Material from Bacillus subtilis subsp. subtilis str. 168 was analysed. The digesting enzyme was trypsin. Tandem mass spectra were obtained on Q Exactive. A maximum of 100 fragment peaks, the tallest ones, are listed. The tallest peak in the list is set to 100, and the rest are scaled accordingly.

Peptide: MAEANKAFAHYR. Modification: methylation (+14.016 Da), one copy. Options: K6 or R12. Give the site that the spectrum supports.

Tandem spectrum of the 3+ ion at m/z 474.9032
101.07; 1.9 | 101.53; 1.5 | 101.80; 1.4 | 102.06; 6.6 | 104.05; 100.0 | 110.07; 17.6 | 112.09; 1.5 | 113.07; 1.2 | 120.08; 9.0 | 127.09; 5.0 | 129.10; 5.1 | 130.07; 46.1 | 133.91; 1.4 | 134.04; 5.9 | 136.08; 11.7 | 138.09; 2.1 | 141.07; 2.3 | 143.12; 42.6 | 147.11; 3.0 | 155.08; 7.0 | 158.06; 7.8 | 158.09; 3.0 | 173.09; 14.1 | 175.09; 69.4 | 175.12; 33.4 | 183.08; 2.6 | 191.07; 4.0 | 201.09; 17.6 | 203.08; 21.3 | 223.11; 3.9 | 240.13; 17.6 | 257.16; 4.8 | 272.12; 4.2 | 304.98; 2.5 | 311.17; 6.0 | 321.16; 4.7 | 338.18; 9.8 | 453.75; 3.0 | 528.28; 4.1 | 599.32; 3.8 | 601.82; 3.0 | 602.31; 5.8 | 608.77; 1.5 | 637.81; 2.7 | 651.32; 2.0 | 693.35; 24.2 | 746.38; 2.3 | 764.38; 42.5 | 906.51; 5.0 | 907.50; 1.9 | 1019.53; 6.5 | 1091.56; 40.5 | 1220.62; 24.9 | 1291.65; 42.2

K6 bears the modification, and the peptide is MAEANK[Methyl]AFAHYR. y1 at 175.12, y5 at 693.35 and y6 at 764.38 will fit K6 but will not fit R12.

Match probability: 85%
Other possibilities: MAE[Methyl]ANKAFAHYR (5%)
Fragment annotation, assuming the first: 102.06 = imm(E) | 104.05 = imm(M) | 110.07 = imm(H) | 112.09 = imm(R-NH3) | 120.08 = imm(F) | 136.08 = imm(Y) | 158.09 = y1-NH3 | 173.09 = internal AE-CO | 175.09 = a2 | 175.12 = y1 | 183.08 = internal AE-H2O | 201.09 = internal AE | 203.08 = b2 | 257.16 = internal NK[Methyl] | 272.12 = internal AEA | 321.16 = y2-NH3 | 338.18 = y2 | 453.75 = y7++ | 637.81 = y11-NH3++ | 693.35 = y5 | 764.38 = y6 | 1091.56 = y9 | 1220.62 = y10 | 1291.65 = y11